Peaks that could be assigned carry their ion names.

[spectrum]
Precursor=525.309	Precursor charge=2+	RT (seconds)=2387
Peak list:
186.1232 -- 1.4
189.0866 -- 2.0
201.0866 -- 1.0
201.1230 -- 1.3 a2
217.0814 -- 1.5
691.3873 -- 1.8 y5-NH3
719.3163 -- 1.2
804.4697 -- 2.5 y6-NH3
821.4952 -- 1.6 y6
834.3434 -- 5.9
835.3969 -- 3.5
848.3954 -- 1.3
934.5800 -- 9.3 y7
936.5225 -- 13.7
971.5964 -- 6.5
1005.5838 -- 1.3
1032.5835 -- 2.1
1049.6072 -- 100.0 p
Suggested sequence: DLLYRRTL
Probability correct: 90%
Molecular formula: C47H80N14O13
Calculated mass: 1048.6029 Da
Bonds covered: 2 of 7
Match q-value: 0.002
From protein: Nuclear pore complex protein Nup160 (NUP160, Q12769)
Species: Homo sapiens
Precursor neutral mass: 1048.603 Da
Order not fixed by the main ion series: L3-L8

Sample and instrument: Source species: Homo sapiens. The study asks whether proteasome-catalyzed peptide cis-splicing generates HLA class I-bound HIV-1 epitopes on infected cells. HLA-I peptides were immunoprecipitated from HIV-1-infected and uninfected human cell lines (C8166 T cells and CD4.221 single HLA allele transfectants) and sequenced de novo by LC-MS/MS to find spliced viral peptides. Sample conditions: strain: C8166; material: T cell line cells; treatment: HIV-1 IIIB infection; extract: HLA class I-bound peptides (W6/32 immunoprecipitation). Protease digestion: not performed. Spectrometer: Orbitrap Fusion Lumos.